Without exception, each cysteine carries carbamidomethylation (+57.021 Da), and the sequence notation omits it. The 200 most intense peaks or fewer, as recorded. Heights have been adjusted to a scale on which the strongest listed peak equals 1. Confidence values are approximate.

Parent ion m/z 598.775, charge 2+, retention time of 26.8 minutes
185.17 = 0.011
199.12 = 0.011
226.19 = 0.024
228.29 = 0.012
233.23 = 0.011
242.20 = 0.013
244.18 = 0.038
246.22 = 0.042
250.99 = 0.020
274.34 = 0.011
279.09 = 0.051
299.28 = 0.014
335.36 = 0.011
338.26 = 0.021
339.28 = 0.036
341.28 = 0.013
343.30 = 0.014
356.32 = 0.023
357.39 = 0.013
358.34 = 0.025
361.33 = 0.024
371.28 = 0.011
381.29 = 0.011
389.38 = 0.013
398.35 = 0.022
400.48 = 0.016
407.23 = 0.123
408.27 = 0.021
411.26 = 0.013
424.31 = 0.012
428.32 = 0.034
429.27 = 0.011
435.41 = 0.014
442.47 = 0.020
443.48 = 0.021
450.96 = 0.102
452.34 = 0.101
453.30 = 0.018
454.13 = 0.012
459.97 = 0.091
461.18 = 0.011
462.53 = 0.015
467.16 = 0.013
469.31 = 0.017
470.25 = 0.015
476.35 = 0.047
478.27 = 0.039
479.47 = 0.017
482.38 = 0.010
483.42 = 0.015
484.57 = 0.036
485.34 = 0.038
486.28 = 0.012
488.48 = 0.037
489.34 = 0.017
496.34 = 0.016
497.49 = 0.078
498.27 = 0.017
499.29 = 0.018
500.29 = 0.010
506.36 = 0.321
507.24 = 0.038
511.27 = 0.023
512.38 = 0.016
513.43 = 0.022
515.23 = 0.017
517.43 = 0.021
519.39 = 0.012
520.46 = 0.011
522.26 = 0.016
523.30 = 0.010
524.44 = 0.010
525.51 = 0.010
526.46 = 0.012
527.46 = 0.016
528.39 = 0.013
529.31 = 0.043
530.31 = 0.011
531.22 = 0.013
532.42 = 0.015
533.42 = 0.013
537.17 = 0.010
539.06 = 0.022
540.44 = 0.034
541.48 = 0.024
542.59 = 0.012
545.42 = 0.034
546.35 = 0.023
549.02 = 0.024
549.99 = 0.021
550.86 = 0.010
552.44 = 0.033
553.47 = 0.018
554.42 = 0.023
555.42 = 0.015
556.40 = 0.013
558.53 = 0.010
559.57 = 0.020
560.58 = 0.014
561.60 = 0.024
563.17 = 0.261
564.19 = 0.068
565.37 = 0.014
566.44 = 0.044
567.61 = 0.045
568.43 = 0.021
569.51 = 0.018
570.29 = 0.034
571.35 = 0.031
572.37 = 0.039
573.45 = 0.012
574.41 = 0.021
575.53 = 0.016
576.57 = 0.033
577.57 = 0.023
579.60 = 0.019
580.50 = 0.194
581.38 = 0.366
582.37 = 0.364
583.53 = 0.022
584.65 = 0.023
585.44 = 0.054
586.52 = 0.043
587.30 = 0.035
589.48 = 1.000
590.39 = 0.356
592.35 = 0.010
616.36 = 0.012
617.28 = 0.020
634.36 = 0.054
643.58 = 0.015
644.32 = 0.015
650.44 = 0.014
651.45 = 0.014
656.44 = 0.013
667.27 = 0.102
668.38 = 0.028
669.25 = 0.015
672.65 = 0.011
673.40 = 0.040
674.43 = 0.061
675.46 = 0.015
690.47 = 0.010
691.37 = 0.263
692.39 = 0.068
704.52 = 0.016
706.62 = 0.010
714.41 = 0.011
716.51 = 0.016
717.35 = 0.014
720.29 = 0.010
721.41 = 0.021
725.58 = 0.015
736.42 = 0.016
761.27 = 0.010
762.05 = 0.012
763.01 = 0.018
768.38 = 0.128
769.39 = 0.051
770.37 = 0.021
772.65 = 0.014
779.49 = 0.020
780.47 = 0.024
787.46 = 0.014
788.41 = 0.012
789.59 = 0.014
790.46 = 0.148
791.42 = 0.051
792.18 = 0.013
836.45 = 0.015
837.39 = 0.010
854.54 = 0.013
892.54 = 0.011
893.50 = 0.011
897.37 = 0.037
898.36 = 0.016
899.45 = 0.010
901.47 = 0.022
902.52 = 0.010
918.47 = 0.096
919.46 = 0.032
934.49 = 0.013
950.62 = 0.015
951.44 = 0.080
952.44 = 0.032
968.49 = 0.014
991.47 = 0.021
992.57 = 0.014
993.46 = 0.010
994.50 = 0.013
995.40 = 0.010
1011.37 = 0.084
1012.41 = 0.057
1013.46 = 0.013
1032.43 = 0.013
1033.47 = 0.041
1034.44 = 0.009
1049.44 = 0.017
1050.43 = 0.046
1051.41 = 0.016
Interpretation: YDQVQSDDVK (99%)
Mods: none
Calculated mass: 1195.5357 Da
Cleavages seen: 8 of 9
Residues whose order the peaks leave open: Y1-D2
Matched peaks: 246.22 [y(2)]; 279.09 [b(2)]; 361.33 [y(3)]; 407.23 [b(3)]; 408.27 [b(3) M+1]; 450.96 [y(8)-H2O++]; 459.97 [y(8)++]; 476.35 [y(4)]; 478.27 [a(4)]; 506.36 [b(4)]; 507.24 [b(4) M+1]; 545.42 [y(5)-H2O]; 563.17 [y(5)]; 564.19 [y(5) M+1]; 589.48 [parent-H2O++]; 617.28 [b(5)-NH3]; 634.36 [b(5)]; 673.40 [y(6)-H2O]; 691.37 [y(6)]; 692.39 [y(6) M+1]; 721.41 [b(6)]; 790.46 [y(7)]; 791.42 [y(7) M+1]; 901.47 [y(8)-NH3]; 902.52 [y(8)-NH3 M+1]; 918.47 [y(8)]; 919.46 [y(8) M+1]; 951.44 [b(8)]; 952.44 [b(8) M+1]; 1050.43 [b(9)]; 1051.41 [b(9) M+1]

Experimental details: Sample organism: Magallana gigas. Sample details: material: gill mitochondria; extract: phosphoprotein-enriched mitochondrial proteins. Digestion protease: trypsin. Note that fragmentation was by CID. Expect fragment mass errors of up to 0.5 m/z.